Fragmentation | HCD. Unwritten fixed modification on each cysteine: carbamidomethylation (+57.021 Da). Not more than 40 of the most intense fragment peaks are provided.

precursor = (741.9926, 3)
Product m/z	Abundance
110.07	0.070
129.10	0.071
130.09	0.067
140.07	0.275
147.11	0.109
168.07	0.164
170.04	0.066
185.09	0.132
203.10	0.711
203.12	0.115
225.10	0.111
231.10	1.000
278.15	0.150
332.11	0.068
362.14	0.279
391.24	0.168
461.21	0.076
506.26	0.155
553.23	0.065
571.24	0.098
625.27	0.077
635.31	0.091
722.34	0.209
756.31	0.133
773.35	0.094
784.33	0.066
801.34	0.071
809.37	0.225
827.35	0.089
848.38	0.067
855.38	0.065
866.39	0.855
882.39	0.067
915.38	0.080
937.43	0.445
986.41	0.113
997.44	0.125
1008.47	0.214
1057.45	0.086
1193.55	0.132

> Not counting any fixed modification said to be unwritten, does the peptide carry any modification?
None.

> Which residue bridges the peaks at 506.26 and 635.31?
The two peaks differ by 129.05; this matches glutamate (E), residue mass 129.04.

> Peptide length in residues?
22 amino acid residues.

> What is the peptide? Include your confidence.
TEMVMSHSQGGAAAGSSEDLMK
ID confidence: 0.99

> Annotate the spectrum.
147.11 (y(1)) | 278.15 (y(2)) | 391.24 (y(3)) | 506.26 (y(4)) | 635.31 (y(5)) | 722.34 (y(6)) | 809.37 (y(7)) | 866.39 (y(8)) | 937.43 (y(9)) | 1008.47 (y(10)) | 1193.55 (y(13)) | 773.35 (y(16)++) | 882.39 (y(18)++) | 997.44 (y(20)++) | 231.10 (b(2)) | 362.14 (b(3)) | 461.21 (b(4)) | 129.10 (y(1)-H2O) | 130.09 (y(1)-NH3) | 848.38 (y(8)-H2O) | 203.10 (a(2)) | 225.10 (int. SH) | 332.11 (int. SED) | 110.07 (immonium H)

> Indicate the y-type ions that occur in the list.
y1, y2, y3, y4, y5, y6, y7, y8, y9, y10, y13, y16, y18 and y20.

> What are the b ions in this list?
b2, b3 and b4.